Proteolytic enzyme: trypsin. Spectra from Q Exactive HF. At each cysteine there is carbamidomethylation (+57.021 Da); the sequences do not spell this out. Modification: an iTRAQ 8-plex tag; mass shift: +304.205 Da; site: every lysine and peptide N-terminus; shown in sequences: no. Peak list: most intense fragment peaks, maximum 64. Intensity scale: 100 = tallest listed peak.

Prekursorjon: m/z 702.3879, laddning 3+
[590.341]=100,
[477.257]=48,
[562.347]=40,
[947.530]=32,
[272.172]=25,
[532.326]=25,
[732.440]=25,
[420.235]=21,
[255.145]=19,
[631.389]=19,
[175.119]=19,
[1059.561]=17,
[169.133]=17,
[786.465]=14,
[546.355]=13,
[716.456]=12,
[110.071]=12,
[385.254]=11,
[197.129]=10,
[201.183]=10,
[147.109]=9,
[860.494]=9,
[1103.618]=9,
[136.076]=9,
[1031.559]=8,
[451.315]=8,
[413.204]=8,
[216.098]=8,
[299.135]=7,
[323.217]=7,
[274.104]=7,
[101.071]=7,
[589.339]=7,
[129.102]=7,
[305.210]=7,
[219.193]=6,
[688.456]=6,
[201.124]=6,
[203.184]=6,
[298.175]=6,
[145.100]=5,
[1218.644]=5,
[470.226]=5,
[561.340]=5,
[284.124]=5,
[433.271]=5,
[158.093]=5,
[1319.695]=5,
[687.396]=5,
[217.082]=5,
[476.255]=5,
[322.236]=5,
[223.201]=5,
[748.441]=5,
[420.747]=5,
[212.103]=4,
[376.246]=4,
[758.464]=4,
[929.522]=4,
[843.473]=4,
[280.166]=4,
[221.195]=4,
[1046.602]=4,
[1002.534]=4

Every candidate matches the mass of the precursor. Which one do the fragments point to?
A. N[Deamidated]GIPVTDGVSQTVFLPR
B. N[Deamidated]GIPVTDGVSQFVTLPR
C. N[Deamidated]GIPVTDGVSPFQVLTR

Option A. Matched b and y ions by option: 20 for A, 18 for B and 15 for C.

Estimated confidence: secure, 98%
Peak identities: 175.119 [y1 +R] | 272.172 [y2 +P] | 385.254 [y3 +L] | 532.326 [y4 +F] | 631.389 [y5 +V] | 732.440 [y6 +T] | 860.494 [y7 +Q] | 947.530 [y8 +S] | 1046.602 [y9 +V] | 1103.618 [y10 +G] | 1218.644 [y11 +D] | 1319.695 [y12 +T] | 843.473 [y16^2] | 420.235 [b1 +N[Deamidated]] | 477.257 [b2 +G] | 590.341 [b3 +I] | 687.396 [b4 +P] | 786.465 [b5 +V] | 1002.534 [b7 +TD] | 1059.561 [b8 +G] | 158.093 [y1-NH3] | 255.145 [y2-NH3] | 929.522 [y8-H2O] | 562.347 [a3] | 1031.559 [a8] | 169.133 [internal PV-CO] | 197.129 [internal PV] | 201.124 [internal VT] | 216.098 [internal SQ] | 217.082 [internal TD] | 274.104 [internal TDG] | 280.166 [internal PVT-H2O] | 298.175 [internal PVT] | 413.204 [internal PVTD] | 470.226 [internal PVTDG] | 101.071 [Imm-Q] | 305.210 [cleaved tag]